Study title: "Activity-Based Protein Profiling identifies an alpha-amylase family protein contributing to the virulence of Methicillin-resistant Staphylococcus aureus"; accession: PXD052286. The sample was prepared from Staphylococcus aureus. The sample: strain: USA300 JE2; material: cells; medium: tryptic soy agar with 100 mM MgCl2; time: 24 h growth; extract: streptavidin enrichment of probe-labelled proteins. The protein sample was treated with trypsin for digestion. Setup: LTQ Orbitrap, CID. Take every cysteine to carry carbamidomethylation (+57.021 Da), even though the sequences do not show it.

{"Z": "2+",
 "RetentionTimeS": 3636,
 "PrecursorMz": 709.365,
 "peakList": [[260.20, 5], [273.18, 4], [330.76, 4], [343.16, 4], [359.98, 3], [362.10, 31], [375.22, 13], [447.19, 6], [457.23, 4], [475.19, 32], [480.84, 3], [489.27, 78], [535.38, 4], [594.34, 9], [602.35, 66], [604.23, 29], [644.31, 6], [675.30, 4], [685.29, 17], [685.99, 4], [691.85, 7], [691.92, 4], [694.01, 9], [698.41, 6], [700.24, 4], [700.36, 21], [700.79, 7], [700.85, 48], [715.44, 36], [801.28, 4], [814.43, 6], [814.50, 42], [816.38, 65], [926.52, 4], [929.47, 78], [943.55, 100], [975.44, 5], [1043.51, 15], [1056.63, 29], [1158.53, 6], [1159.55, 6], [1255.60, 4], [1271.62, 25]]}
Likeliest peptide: DDMIEVLINDLK
Estimated confidence: confident
Mods: none; Intensity explained: 89%; Cleavages seen: 10 of 11; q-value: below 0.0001; Precursor neutral mass: 1416.715 Da; Order not fixed by the main ion series: none
Explained peaks:
mz,ion
260.20,y(2)
343.16,int IND
362.10,b(3)
375.22,y(3)
447.19,a(4)
475.19,b(4)
489.27,y(4)
594.34,y(10) 2+
602.35,y(5)
604.23,b(5)
685.29,b(6)-H2O
698.41,y(6)-NH3
700.36,precursor-H2O 2+
700.85,precursor-NH3 2+
715.44,y(6)
814.50,y(7)
816.38,b(7)
926.52,y(8)-NH3
929.47,b(8)
943.55,y(8)
1043.51,b(9)
1056.63,y(9)
1158.53,b(10)
1271.62,b(11)